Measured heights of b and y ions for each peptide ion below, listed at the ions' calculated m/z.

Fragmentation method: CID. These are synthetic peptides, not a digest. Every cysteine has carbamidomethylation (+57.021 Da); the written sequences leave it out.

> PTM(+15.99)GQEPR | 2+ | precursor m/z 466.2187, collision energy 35
(175.119,150) y1
(199.108,274) b2
(272.172,890) y2
(346.143,137) b3
(367.169,192) y6++
(401.214,301) y3
(403.165,82) b4
(417.692,547) y7++
(529.273,164) y4
(531.223,110) b5
(586.294,780) y5
(660.266,397) b6
(733.330,999) y6
(757.319,27) b7
(834.377,342) y7

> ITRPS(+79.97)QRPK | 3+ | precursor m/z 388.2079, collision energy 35
(200.637,10) y3++
(215.139,50) b2
(244.166,30) y2
(264.666,70) y4++
(348.165,60) y5++
(371.240,120) b3
(382.179,160) b6++
(396.692,20) y6++
(460.229,70) b7++
(468.293,90) b4
(474.742,290) y7++
(508.755,30) b8++
(525.266,999) y8++

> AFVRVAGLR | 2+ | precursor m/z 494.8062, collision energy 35
(175.119,447) y1
(208.634,39) y4++
(219.113,368) b2
(258.169,13) y5++
(287.179,13) b5++
(288.203,53) y2
(318.181,66) b3
(336.219,118) y6++
(345.224,197) y3
(351.208,26) b7++
(385.753,223) y7++
(407.750,26) b8++
(416.262,421) y4
(459.288,66) y8++
(474.282,355) b4
(515.330,697) y5
(573.351,131) b5
(644.388,250) b6
(671.431,39) y6
(701.409,263) b7
(770.500,26) y7
(814.493,999) b8

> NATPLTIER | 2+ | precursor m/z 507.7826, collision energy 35
(175.119,30) y1
(186.087,190) b2
(287.135,250) b3
(304.162,20) y2
(364.719,70) y6++
(415.243,160) y7++
(417.246,20) y3
(450.761,70) y8++
(497.272,10) b5
(518.293,20) y4
(728.430,999) y6
(829.478,220) y7
(840.446,20) b8

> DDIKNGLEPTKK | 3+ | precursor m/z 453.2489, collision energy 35
(147.113,70) y1
(231.061,160) b2
(237.158,310) y4++
(275.208,40) y2
(293.645,30) b5++
(301.679,30) y5++
(322.156,30) b6++
(344.145,60) b3
(358.221,60) y6++
(376.255,110) y3
(378.698,100) b7++
(386.732,70) y7++
(443.753,340) y8++
(472.240,80) b4
(473.308,999) y4
(491.746,50) b9++
(507.801,230) y9++
(542.269,210) b10++
(564.343,420) y10++
(586.283,70) b5
(602.351,290) y5
(606.317,160) b11++
(621.856,70) y11++
(643.305,140) b6
(715.435,20) y6
(756.389,170) b7
(772.456,20) y7
(885.431,90) b8
(886.499,70) y8